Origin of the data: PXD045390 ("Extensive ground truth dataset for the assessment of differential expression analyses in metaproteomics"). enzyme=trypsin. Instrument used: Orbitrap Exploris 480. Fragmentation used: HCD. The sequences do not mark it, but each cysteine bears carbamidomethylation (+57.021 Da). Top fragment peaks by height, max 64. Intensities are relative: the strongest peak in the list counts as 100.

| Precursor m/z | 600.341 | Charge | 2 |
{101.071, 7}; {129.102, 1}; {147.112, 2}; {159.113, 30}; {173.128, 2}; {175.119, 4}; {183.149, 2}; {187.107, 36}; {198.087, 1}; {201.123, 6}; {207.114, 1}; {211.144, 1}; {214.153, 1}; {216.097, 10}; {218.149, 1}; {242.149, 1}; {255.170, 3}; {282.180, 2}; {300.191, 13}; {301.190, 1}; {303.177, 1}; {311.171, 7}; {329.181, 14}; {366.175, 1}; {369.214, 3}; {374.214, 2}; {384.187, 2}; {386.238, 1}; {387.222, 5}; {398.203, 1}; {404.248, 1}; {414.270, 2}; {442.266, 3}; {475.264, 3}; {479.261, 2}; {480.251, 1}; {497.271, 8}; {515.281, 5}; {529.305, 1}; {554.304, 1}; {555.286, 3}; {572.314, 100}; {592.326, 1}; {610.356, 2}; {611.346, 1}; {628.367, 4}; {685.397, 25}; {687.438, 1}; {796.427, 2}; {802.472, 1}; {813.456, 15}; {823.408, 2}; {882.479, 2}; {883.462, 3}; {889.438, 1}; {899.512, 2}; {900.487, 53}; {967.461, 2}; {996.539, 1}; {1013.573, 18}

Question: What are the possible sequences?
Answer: SVISQIPTAQR [very high, 99%]

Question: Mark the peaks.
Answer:
- 572.31: y5
- 900.49: y8
- 187.11: b2
- 159.11: a2
- 685.40: y6
- 1013.57: y9
- 813.46: y7
- 329.18: internal ISQ
- 300.19: b3
- 216.10: internal SQ
- 497.27: b5-18
- 101.07: Imm-Q
- 311.17: internal ISQ-18
- 201.12: internal IS
- 515.28: b5
- 387.22: b4
- 628.37: b6
- 175.12: y1
- 883.46: y8-17
- 442.27: internal ISQI
- 555.29: y5-17
- 369.21: b4-18
- 475.26: y4
- 796.43: y7-17
- 610.36: b6-18
- 282.18: b3-18
- 374.21: y3
- 183.15: internal IP-28
- 882.48: y8-18
- 173.13: internal IS-28
- 303.18: y2
- 242.15: internal QI
- 211.14: internal IP
- 214.15: internal QI-28
- 198.09: internal SQ-18
- 996.54: y9-17
- 554.30: y5-18
- 398.20: internal PTAQ

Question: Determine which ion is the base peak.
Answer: The peak at m/z 572.314 is assigned to y5, which represents the last 5 residues (PTAQR), charge 1+.

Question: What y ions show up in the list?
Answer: y1, y2, y3, y4, y5, y6, y7, y8 and y9.